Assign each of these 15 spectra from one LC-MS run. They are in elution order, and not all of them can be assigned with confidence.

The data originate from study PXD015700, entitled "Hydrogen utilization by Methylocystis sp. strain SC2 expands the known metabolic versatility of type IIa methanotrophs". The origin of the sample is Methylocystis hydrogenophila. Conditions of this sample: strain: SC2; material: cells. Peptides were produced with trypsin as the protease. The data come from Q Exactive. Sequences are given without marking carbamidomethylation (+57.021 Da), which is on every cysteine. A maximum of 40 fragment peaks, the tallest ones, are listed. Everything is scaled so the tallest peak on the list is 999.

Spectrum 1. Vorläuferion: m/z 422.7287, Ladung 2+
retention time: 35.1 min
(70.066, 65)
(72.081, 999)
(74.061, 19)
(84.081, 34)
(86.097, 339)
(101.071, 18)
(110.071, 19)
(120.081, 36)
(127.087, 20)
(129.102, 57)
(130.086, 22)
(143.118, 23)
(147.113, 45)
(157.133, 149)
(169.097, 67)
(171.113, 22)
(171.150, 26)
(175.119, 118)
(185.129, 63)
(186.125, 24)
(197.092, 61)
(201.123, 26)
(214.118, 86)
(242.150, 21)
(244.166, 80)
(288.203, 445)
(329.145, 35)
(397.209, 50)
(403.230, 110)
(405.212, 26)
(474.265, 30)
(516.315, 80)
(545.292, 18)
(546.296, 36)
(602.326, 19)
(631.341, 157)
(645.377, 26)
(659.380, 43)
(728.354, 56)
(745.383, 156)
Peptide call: VNDLDIR
Reliability: secure
Not ruled out: -
Fragment annotation:
72.081 immonium V
86.097 immonium L/I
175.119 y1
186.125 a2
197.092 b2-NH3
214.118 b2
288.203 y2
329.145 b3
403.230 y3
516.315 y4
631.341 y5
728.354 y6-NH3
745.383 y6

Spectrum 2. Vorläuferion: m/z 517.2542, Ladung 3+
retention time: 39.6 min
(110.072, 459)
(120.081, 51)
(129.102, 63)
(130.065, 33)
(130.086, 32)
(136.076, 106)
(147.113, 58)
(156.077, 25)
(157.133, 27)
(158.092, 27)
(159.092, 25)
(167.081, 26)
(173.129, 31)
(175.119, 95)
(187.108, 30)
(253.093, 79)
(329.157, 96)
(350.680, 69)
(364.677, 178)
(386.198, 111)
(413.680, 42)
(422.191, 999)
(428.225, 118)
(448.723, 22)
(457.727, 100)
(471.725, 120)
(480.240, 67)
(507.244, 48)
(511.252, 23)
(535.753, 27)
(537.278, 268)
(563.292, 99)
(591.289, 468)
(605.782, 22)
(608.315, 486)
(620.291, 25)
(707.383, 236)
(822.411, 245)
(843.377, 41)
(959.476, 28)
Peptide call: RGDVYHDVAGASFR
Reliability: secure
Not ruled out: -
Fragment annotation:
110.072 immonium H
120.081 immonium F
136.076 immonium Y
156.077 b3-H2O^2+
158.092 y1-NH3
175.119 y1
253.093 int(HD)
329.157 b3
364.677 b6^2+
413.680 b7-NH3^2+
422.191 b7^2+
428.225 b4
471.725 b8^2+
480.240 y9^2+
507.244 b9^2+
511.252 parent-H2O^3+
535.753 b10^2+
537.278 y5
563.292 a5
591.289 b5
605.782 b12-H2O^2+
608.315 y6
707.383 y7
822.411 y8
843.377 b7
959.476 y9

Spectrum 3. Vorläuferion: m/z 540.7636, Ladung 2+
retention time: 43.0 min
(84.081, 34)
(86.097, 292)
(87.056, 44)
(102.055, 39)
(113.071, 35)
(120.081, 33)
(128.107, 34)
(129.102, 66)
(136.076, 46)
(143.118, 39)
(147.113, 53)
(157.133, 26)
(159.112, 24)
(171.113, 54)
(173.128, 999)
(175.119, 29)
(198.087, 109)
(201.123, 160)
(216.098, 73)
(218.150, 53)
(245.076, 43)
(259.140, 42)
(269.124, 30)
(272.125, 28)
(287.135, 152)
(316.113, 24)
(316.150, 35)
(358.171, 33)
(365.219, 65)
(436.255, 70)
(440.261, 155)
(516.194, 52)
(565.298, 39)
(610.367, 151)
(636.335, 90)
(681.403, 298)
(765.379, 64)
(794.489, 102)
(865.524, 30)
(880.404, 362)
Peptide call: SIDEAEAFAK
Reliability: secure
Not ruled out: -
Fragment annotation:
84.081 immonium K-NH3
86.097 immonium L/I
102.055 immonium E
120.081 immonium F
129.102 y1-H2O
147.113 y1
173.128 a2
201.123 b2
218.150 y2
245.076 int(DE)
272.125 int(AEA)
316.113 int(DEA)
316.150 b3
365.219 y3
436.255 y4
565.298 y5
636.335 y6
765.379 y7
880.404 y8

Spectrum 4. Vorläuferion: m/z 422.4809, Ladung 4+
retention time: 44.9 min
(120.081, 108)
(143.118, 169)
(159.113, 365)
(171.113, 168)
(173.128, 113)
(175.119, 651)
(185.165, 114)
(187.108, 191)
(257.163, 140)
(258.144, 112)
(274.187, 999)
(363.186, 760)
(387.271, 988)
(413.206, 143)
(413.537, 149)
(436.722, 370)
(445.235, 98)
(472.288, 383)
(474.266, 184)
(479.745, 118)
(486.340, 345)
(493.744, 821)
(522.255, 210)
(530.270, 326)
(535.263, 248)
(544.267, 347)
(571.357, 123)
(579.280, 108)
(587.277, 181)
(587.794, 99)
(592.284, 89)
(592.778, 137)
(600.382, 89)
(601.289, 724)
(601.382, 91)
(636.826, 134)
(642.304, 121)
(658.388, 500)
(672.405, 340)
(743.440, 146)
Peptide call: REARPDFNTNVIVR
Reliability: secure
Not ruled out: -
Fragment annotation:
120.081 immonium F
175.119 y1
257.163 y2-NH3
274.187 y2
363.186 b6^2+
387.271 y3
436.722 b7^2+
486.340 y4
493.744 b8^2+
535.263 b9-H2O^2+
544.267 b9^2+
592.284 b10-H2O^2+
592.778 b10-NH3^2+
600.382 y5
601.289 b10^2+
642.304 b11-NH3^2+

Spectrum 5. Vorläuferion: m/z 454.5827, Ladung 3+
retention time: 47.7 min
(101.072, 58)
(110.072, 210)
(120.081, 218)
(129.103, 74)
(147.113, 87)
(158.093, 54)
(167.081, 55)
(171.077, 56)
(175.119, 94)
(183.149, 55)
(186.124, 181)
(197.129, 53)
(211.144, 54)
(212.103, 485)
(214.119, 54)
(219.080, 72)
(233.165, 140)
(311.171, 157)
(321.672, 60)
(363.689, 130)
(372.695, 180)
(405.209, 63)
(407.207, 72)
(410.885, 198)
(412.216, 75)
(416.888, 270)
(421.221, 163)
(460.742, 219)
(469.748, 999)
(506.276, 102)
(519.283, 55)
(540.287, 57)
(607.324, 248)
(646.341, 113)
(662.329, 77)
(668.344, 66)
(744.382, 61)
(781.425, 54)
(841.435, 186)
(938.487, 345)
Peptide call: IPNVPPHTVTMR
Reliability: secure
Not ruled out: -
Fragment annotation:
110.072 immonium H
158.093 y1-NH3
175.119 y1
183.149 a2
186.124 int(NV-CO)
197.129 int(VP)
211.144 b2
212.103 int(PN)
214.119 int(NV)
311.171 int(PNV)
363.689 y6-H2O^2+
372.695 y6^2+
407.207 y3
412.216 y7-H2O^2+
416.888 y11^3+
421.221 y7^2+
460.742 y8-H2O^2+
469.748 y8^2+
506.276 y4
519.283 y9^2+
607.324 y5
744.382 y6
841.435 y7
938.487 y8

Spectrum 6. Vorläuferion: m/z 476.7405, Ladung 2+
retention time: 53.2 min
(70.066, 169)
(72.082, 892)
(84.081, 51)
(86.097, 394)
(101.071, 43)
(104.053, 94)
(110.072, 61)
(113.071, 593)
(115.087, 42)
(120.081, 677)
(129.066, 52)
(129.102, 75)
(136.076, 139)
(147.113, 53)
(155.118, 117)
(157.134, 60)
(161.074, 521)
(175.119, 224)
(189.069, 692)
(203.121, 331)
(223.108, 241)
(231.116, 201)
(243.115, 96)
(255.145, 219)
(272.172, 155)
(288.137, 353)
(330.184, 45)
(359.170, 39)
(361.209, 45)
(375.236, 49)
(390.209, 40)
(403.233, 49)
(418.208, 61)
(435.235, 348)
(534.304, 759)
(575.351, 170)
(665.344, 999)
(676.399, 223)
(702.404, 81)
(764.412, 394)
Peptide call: GMVMVYPR
Reliability: secure
Not ruled out: -
Fragment annotation:
70.066 immonium P
72.082 immonium V
104.053 immonium M
136.076 immonium Y
161.074 a2
175.119 y1
189.069 b2
203.121 int(MV-CO)
231.116 int(MV)
255.145 y2-NH3
272.172 y2
288.137 b3
330.184 int(VMV)
418.208 y3-NH3
435.235 y3
534.304 y4
665.344 y5
764.412 y6

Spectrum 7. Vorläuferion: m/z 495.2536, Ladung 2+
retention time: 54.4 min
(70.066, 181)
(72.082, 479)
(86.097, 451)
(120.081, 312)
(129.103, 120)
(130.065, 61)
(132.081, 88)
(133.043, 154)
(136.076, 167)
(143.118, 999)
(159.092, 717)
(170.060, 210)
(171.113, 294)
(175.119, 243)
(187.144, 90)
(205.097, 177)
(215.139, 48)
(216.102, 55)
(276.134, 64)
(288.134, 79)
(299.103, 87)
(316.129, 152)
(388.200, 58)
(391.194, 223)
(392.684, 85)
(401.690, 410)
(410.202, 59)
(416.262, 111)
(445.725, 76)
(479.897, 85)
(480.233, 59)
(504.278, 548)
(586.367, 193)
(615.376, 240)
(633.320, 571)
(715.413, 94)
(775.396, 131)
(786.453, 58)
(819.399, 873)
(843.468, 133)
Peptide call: AVWELSER
Reliability: secure
Not ruled out: -
Fragment annotation:
72.082 immonium V
86.097 immonium L/I
143.118 a2
159.092 immonium W
171.113 b2
175.119 y1
288.134 int(WE-CO)
316.129 int(WE)
391.194 y3
401.690 y6-NH3^2+
410.202 y6^2+
504.278 y4
633.320 y5
819.399 y6

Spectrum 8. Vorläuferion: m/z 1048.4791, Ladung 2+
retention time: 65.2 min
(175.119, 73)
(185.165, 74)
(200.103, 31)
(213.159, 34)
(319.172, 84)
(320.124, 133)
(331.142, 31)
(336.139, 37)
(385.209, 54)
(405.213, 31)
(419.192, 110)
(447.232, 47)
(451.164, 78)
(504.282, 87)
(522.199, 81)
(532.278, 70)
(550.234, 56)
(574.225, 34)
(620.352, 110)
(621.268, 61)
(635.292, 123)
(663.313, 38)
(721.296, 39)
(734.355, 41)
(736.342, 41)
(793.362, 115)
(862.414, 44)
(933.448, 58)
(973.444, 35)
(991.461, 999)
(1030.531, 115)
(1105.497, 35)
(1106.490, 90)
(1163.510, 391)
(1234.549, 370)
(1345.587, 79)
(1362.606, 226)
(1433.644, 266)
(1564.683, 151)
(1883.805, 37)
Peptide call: VIDGFMAQAGDPTGTGMQGSR
Reliability: secure
Not ruled out: -
Fragment annotation:
175.119 y1
185.165 a2
200.103 int(AQ)
213.159 b2
319.172 y3
320.124 int(DGF)
331.142 int(MAQ)
336.139 int(GFM)
385.209 b4
447.232 y4
451.164 int(DGFM)
504.282 a5
532.278 b5
635.292 y6
663.313 b6
734.355 b7
736.342 y7
793.362 y8
862.414 b8
933.448 b9
973.444 b10-NH3
991.461 y10
1105.497 b11
1106.490 y11
1163.510 y12
1234.549 y13
1345.587 y14-NH3
1362.606 y14
1433.644 y15
1564.683 y16
1883.805 y19

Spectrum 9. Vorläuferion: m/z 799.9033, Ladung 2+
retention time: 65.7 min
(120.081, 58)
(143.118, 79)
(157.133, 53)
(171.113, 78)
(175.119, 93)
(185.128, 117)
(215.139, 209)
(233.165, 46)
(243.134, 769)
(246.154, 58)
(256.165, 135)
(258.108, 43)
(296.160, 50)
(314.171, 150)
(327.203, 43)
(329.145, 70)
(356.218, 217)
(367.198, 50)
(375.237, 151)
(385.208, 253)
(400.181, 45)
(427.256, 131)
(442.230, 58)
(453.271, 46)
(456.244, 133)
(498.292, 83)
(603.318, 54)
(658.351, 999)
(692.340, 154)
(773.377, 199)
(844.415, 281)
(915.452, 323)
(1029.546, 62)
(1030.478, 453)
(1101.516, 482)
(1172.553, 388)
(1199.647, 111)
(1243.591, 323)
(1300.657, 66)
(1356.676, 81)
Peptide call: IEIAAADAADPADSLR
Reliability: secure
Not ruled out: -
Fragment annotation:
157.133 int(IA-CO)
175.119 y1
185.128 int(IA)
215.139 a2
243.134 b2
256.165 int(IAA)
258.108 int(AAD)
296.160 int(EIA-H2O)
314.171 int(EIA)
327.203 int(IAAA)
329.145 int(AAAD)
356.218 b3
375.237 y3
385.208 int(EIAA)
427.256 b4
498.292 b5
658.351 y6
773.377 y7
844.415 y8
915.452 y9
1030.478 y10
1101.516 y11
1172.553 y12
1243.591 y13
1356.676 y14

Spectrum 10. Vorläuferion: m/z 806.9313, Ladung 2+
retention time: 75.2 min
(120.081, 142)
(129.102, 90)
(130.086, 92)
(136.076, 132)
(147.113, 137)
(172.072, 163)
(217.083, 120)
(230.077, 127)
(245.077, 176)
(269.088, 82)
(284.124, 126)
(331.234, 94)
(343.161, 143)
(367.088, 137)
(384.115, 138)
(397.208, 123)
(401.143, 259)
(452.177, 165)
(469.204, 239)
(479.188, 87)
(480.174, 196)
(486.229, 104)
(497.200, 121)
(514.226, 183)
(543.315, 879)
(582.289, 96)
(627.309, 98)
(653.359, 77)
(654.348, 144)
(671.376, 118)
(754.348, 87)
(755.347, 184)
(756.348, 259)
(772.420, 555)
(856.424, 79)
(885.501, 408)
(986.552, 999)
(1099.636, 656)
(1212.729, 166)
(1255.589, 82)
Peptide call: GNNDLLTLTQPDAIK
Reliability: secure
Not ruled out: -
Fragment annotation:
129.102 y1-H2O
130.086 y1-NH3
147.113 y1
172.072 b2
230.077 int(ND)
269.088 b3-NH3
284.124 int(PDA)
331.234 y3
343.161 int(NDL)
384.115 b4-NH3
397.208 int(PDAI)
401.143 b4
486.229 a5
497.200 b5-NH3
514.226 b5
543.315 y5
627.309 b6
653.359 y6-H2O
654.348 y6-NH3
671.376 y6
772.420 y7
885.501 y8
986.552 y9
1099.636 y10
1212.729 y11

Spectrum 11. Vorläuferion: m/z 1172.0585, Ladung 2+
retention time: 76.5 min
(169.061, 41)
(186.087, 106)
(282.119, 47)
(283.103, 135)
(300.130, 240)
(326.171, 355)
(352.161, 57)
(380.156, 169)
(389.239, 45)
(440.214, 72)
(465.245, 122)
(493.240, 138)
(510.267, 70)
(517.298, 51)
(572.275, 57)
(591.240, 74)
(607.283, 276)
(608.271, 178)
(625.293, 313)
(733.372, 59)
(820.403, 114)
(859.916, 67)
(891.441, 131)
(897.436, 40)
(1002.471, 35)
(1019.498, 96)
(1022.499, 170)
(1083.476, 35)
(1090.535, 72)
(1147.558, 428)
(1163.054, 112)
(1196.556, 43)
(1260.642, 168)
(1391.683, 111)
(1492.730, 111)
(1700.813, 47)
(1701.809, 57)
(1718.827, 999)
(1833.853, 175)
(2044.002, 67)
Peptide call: QGNPLDPETMIGAQASSEQLEK
Reliability: secure
Not ruled out: -
Fragment annotation:
169.061 b2-NH3
186.087 b2
282.119 b3-H2O
283.103 b3-NH3
300.130 b3
326.171 int(PLD)
380.156 b4-NH3
389.239 y3
440.214 int(NPLD)
493.240 b5-NH3
510.267 b5
517.298 y4
572.275 int(PETMI)
607.283 b6-H2O
608.271 b6-NH3
625.293 b6
733.372 y6
820.403 y7
859.916 y16^2+
891.441 y8
1002.471 y9-NH3
1019.498 y9
1022.499 y19^2+
1083.476 b10
1090.535 y10
1147.558 y11
1163.054 parent-H2O^2+
1196.556 b11
1260.642 y12
1391.683 y13
1492.730 y14
1700.813 y16-H2O
1701.809 y16-NH3
1718.827 y16
1833.853 y17
2044.002 y19

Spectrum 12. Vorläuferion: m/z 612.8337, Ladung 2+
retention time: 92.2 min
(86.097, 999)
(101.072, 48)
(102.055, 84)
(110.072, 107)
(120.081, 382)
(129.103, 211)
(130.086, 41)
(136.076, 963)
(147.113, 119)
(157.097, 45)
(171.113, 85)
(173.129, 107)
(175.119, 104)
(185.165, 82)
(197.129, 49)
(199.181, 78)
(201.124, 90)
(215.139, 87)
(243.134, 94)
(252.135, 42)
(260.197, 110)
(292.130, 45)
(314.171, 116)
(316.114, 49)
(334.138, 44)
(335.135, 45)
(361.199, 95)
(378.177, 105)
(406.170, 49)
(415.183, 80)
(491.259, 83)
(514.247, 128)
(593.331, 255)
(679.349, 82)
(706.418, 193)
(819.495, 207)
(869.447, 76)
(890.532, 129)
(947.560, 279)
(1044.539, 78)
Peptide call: GGYGALLGFELK
Reliability: uncertain
Not ruled out: GGYGALIGFELK, outside chance
Fragment annotation (first sequence):
86.097 immonium L/I
102.055 immonium E
120.081 immonium F
129.103 y1-H2O
130.086 y1-NH3
136.076 immonium Y
147.113 y1
171.113 int(LG)
215.139 int(EL-CO)
243.134 int(EL)
260.197 y2
292.130 int(YGA)
334.138 int(GFE)
335.135 b4
378.177 a5
406.170 b5
593.331 y5
706.418 y6
819.495 y7
890.532 y8
947.560 y9

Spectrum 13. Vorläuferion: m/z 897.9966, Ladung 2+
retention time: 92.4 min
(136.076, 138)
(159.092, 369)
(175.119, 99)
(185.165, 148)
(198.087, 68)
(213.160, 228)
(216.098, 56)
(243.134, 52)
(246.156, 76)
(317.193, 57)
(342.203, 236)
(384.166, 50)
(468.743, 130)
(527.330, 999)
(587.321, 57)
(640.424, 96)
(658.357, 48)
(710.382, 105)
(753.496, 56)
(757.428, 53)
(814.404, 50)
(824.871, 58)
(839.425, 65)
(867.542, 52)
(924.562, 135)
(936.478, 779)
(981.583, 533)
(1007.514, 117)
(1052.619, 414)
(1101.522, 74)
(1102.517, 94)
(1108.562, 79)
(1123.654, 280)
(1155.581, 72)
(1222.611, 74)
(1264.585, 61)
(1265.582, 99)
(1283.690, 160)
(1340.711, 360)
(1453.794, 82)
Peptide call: VLELGCAAGGNLIPLAAR
Reliability: secure
Not ruled out: -
Fragment annotation:
175.119 y1
185.165 a2
213.160 b2
243.134 int(LE)
246.156 y2
317.193 y3
342.203 b3
527.330 y5
753.496 y7
867.542 y8
924.562 y9
981.583 y10
1052.619 y11
1123.654 y12
1155.581 b12
1283.690 y13
1340.711 y14
1453.794 y15

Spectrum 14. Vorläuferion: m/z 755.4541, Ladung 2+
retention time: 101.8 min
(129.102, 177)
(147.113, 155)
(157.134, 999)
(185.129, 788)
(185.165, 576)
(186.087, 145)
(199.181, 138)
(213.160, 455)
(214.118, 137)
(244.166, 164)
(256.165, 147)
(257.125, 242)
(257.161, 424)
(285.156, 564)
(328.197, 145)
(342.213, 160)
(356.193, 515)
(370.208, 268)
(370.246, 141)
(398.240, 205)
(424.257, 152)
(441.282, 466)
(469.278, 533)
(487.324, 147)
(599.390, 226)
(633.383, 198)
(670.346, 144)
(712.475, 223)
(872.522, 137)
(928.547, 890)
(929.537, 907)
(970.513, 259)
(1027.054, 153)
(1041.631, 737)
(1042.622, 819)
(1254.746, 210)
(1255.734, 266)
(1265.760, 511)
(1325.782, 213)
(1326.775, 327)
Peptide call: AIAGGVIGAEALNLIK
Reliability: probable
Not ruled out: -
Fragment annotation:
129.102 y1-H2O
147.113 y1
157.134 a2
185.129 b2
186.087 int(AGG)
214.118 int(GGV)
256.165 b3
285.156 int(AGGV)
342.213 a5
370.208 b5
441.282 a6
469.278 b6
487.324 y4
928.547 y9
1041.631 y10
1254.746 y13
1325.782 y14
1326.775 y14 13C

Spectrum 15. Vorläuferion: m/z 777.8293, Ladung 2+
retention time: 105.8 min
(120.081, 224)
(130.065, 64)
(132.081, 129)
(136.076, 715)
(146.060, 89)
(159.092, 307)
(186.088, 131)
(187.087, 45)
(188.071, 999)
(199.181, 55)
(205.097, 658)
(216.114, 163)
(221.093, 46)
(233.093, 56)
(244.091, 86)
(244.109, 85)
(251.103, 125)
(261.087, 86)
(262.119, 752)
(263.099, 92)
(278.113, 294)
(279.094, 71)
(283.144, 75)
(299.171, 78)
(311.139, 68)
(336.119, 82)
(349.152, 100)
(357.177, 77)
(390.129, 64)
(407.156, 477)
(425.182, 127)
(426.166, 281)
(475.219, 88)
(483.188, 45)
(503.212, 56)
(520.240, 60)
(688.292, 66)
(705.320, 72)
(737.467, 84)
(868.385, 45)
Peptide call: YNEIGQYFDYGW
Reliability: secure
Not ruled out: -
Fragment annotation:
120.081 immonium F
136.076 immonium Y
159.092 immonium W
186.088 int(GQ)
187.087 y1-H2O
205.097 y1
221.093 int(YG)
244.091 int(NE)
244.109 y2-H2O
261.087 b2-NH3
262.119 y2
278.113 b2
283.144 int(YF-CO)
299.171 int(IGQ)
311.139 int(YF)
336.119 int(DYG)
349.152 int(GQY)
357.177 int(NEI)
390.129 b3-NH3
407.156 b3
425.182 y3
426.166 int(YFD)
483.188 int(FDYG)
503.212 b4-NH3
520.240 b4
688.292 b6-NH3
705.320 b6
868.385 b7